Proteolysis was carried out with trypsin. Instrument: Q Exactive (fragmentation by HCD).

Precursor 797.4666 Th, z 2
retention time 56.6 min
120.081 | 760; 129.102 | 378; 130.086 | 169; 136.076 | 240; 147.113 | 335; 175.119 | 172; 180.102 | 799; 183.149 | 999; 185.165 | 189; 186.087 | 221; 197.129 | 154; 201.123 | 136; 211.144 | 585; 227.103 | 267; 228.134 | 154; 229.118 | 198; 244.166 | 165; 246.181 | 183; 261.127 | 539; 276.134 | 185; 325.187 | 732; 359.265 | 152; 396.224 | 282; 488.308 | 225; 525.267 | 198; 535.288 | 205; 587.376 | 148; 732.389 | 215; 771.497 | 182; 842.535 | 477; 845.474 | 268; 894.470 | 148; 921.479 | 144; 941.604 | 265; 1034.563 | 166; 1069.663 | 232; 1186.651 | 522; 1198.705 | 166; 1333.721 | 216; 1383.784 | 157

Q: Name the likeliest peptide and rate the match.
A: PLNAEQVAALVELVK
Confidence: 99%
Runners-up: n/a

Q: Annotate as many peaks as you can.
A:
- y1-H2O, 129.10
- y1-NH3, 130.09
- y1, 147.11
- a2, 183.15
- int NA, 186.09
- int VE-CO, 201.12
- b2, 211.14
- int LN, 228.13
- int VE, 229.12
- y2, 246.18
- b3, 325.19
- y3, 359.27
- b4, 396.22
- y4, 488.31
- b5, 525.27
- y5, 587.38
- y7, 771.50
- y8, 842.54
- b9, 894.47
- y9, 941.60
- y10, 1069.66
- y11, 1198.71
- y13, 1383.78